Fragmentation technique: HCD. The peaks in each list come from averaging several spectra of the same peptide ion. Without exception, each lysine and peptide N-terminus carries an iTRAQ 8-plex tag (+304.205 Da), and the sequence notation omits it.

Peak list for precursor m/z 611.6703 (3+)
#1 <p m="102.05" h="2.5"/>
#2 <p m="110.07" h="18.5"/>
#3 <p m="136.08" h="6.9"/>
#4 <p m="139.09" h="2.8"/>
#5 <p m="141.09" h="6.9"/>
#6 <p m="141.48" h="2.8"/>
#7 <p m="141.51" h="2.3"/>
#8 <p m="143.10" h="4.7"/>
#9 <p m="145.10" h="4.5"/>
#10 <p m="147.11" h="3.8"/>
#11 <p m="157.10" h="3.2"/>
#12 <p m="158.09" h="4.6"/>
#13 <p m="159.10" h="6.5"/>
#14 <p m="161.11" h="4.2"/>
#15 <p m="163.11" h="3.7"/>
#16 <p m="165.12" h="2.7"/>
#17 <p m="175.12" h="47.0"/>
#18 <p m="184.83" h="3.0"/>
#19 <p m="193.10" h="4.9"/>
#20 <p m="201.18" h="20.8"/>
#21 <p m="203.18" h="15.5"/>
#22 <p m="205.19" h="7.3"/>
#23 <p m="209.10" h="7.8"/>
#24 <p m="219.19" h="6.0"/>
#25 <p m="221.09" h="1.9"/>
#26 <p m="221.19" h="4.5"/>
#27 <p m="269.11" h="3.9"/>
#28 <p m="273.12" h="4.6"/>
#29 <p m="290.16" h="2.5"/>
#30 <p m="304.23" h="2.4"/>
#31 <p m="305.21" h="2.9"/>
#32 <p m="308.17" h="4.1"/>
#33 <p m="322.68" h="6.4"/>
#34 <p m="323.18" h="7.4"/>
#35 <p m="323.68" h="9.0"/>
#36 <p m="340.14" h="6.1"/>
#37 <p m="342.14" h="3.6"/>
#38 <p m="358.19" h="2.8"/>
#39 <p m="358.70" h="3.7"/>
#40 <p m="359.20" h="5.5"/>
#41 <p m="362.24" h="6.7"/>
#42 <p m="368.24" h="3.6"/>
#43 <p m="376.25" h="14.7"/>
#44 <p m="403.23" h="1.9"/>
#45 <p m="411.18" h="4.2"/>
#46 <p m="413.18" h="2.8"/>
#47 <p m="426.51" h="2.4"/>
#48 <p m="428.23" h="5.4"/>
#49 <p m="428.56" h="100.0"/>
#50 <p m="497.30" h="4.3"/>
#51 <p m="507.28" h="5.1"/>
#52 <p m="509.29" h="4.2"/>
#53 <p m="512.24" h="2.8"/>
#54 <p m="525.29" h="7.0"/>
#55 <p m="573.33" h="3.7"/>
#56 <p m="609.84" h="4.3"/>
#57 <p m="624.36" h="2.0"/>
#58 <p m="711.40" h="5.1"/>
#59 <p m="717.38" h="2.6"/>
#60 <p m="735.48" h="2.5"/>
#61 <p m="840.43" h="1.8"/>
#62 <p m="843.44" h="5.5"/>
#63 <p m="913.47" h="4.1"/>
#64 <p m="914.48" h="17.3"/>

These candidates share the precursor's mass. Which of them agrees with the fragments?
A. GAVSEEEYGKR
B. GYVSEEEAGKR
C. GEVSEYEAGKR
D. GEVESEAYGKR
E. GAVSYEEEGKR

B
Matched b and y ions by option: 2 for A, 9 for B, 4 for C, 2 for D and 2 for E.

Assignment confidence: firm, 99%
Peak assignments: y1 (175.12); y4 (735.48); y4++ (368.24); y6++ (497.30); b1 (362.24); b2 (525.29); b3 (624.36); b4 (711.40); b5 (840.43); y1-NH3 (158.09); b2-H2O (507.28); immonium E (102.05); immonium Y (136.08); whole tag (305.21)